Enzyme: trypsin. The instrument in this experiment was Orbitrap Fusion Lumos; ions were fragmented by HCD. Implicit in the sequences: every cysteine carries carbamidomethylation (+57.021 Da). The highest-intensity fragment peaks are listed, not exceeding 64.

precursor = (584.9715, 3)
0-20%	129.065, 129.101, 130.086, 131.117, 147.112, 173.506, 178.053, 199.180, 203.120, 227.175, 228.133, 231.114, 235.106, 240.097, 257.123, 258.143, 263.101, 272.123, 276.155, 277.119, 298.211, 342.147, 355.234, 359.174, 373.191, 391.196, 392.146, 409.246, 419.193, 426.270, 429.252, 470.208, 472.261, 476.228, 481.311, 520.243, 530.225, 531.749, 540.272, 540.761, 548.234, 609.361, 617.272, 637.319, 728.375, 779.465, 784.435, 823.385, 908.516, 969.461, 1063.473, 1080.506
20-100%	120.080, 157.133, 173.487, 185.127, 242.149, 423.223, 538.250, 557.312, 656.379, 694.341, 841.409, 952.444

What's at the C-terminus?
K = lysine.

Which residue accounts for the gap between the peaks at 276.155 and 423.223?
They sit 147.068 apart, and that matches phenylalanine (F) (residue mass 147.068).

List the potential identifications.
ALLQMVQQFGVDFEK - high, 99%

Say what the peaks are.
y1 147.112
y2 276.155
y3 423.223
y4 538.250
y5 637.319
y6 694.341
y7 841.409
y8 969.461
b2 185.127
b3 298.211
b4 426.270
b5 557.312
b6 656.379
b7 784.435
y1-H2O 129.101
y1-NH3 130.086
y2-H2O 258.143
y4-H2O 520.243
y8-NH3 952.444
y8-H2O^2 476.228
y9-NH3 1080.506
b4-NH3 409.246
a2 157.133
internal-LL-CO 199.180
internal-MV-CO 203.120
internal-LL 227.175
internal-VQ 228.133
internal-MV 231.114
internal-DF-CO 235.106
internal-LQ 242.149
internal-QQ 257.123
internal-DF 263.101
internal-GVD 272.123
internal-FE 277.119
internal-LLQ 355.234
internal-QMV 359.174
internal-LQM 373.191
internal-DFE 392.146
internal-FGVD 419.193
internal-LQMV 472.261
F immonium 120.080

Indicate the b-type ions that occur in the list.
b2, b3, b4, b5, b6 and b7.